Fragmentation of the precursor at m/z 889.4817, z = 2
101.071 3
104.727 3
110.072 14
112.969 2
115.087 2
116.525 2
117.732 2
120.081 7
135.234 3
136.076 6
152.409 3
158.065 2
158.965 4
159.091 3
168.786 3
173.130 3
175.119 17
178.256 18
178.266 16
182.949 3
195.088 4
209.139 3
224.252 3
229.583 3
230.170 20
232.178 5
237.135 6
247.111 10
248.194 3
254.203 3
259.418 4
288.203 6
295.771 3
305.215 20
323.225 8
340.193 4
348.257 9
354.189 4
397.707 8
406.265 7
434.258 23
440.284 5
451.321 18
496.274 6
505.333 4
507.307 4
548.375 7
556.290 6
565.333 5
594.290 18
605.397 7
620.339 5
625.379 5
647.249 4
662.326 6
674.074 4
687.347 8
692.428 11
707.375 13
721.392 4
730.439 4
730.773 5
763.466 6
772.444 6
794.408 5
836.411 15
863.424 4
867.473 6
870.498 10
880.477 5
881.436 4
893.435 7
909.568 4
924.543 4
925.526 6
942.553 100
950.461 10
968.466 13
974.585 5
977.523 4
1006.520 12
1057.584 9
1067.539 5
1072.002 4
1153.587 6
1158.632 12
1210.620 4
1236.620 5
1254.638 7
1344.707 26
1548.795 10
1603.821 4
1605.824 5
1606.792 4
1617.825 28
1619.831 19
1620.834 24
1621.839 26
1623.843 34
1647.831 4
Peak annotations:
  175.119 y1 +R
  288.203 y2 +L
  625.379 y5 +THV
  772.444 y6 +F
  942.553 y8 +GL
  1057.584 y9 +D
  1158.632 y10 +T
  1344.707 y11 +W
  434.258 b1 +(tmtpro)-E
  620.339 b2 +W
  721.392 b3 +T
  836.411 b4 +D
  893.435 b5 +G
  1006.520 b6 +L
  1153.587 b7 +F
  1254.638 b8 +T
  507.307 y4-NH3
  924.543 y8-H2O
  925.526 y8-NH3
  1236.620 b8-H2O
  687.347 b9-H2O^2
  406.265 a1
  880.477 precursor-H2O^2
  110.072 immonium H
  120.081 immonium F
  159.091 immonium W
  305.215 intact tag
Possible peptides:
  (tmtpro)-EWTDGLFTHVLR	99%
Molecular formula: C76[13C]7H125N19[15N]2O22 | Theoretical neutral mass: 1776.9484 Da | Intensity explained: 39% | Species: Mus musculus | Order not shown by the fragments: H9-V10

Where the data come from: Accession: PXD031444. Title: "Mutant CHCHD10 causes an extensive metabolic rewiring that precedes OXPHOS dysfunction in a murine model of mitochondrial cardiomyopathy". This sample is of Mus musculus origin. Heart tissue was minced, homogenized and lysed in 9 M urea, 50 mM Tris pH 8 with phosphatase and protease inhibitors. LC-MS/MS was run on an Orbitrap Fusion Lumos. For digestion, trypsin was used. The fragmentation method was HCD, and the measurements were made on Orbitrap Fusion Lumos.